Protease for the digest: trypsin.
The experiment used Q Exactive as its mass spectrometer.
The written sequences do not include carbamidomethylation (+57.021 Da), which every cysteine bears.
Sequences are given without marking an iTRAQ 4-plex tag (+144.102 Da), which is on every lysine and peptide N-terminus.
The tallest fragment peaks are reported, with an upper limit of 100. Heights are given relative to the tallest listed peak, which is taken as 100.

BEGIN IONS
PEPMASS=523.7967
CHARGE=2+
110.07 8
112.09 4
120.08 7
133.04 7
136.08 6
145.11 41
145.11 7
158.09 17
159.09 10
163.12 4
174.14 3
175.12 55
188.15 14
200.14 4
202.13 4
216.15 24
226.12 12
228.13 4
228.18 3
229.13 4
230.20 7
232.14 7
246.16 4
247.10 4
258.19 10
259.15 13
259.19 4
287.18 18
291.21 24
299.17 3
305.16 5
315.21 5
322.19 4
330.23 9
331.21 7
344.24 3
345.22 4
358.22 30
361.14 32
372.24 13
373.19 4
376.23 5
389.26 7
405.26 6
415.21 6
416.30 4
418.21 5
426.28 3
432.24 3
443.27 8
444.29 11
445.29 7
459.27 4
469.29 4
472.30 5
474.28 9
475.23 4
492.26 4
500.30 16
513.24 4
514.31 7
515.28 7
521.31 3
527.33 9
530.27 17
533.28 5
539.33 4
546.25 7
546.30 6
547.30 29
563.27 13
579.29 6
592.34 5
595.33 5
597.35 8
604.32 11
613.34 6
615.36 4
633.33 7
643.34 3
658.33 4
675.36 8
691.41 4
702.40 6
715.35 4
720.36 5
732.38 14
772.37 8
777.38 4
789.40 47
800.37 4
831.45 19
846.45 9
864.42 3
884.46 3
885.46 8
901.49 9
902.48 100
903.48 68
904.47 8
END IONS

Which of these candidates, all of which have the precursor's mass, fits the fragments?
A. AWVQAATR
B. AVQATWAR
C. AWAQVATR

Option B.

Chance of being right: 99%
Peak annotations:
112.09: immonium R-NH3
145.11: tag ion
158.09: y1-NH3
159.09: immonium W
175.12: y1
188.15: a1
216.15: b1
229.13: y2-NH3
246.16: y2
299.17: internal-VQA
315.21: b2
415.21: y3-NH3
432.24: y3
443.27: b3
514.31: b4
515.28: precursor-NH3(2+)
533.28: y4
597.35: b5-H2O
604.32: y5
615.36: b5
715.35: y6-NH3
732.38: y6
831.45: y7